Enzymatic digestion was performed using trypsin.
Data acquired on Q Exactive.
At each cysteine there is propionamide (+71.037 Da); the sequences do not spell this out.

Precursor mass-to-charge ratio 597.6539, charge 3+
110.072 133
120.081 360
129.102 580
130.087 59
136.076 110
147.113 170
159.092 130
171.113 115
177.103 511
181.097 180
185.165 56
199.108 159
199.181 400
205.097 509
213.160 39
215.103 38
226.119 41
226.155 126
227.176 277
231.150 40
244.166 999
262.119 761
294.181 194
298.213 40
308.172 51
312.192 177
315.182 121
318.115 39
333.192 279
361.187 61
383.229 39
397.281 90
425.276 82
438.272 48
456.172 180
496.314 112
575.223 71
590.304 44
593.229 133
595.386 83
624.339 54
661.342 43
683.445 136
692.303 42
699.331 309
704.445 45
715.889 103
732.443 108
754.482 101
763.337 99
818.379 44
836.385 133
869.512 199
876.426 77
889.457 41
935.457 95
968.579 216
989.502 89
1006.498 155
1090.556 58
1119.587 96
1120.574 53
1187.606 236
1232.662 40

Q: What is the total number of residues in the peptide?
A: Residues: 17.

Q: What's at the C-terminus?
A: K, lysine.

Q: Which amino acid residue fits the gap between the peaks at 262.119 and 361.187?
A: Subtraction gives 99.068, which matches the residue mass of valine (V) (99.068).

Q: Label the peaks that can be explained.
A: 147.113 -> y1 +K; 244.166 -> y2 +P; 699.331 -> y6; 836.385 -> y7 +H; 935.457 -> y8 +V; 1006.498 -> y9 +A; 1119.587 -> y10 +I; 1232.662 -> y11 +L; 715.889 -> y13^2+ +PT; 205.097 -> b2 +GF; 262.119 -> b3 +G; 361.187 -> b4 +V; 129.102 -> y1-H2O; 130.087 -> y1-NH3; 226.155 -> y2-H2O; 818.379 -> y7-H2O; 177.103 -> a2; 333.192 -> a4; 171.113 -> int. AV; 181.097 -> int. PT-H2O; 199.108 -> int. PT; 294.181 -> int. PTL-H2O; 298.213 -> int. LIA; 308.172 -> int. AVH; 312.192 -> int. PTL; 397.281 -> int. LIAV; 425.276 -> int. PTLI; 456.172 -> int. PEND; 496.314 -> int. PTLIA; 595.386 -> int. PTLIAV; 110.072 -> Imm-H; 120.081 -> Imm-F

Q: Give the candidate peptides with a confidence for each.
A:
#1 GFGVPTLIAVHPENDPK | confident, 99%
Probably mixed in: LLVDAPQLVVK/2 at m/z 597.88, with 227.176 -> b2; 683.445 -> y6; 754.482 -> y7; 869.512 -> y8; 968.579 -> y9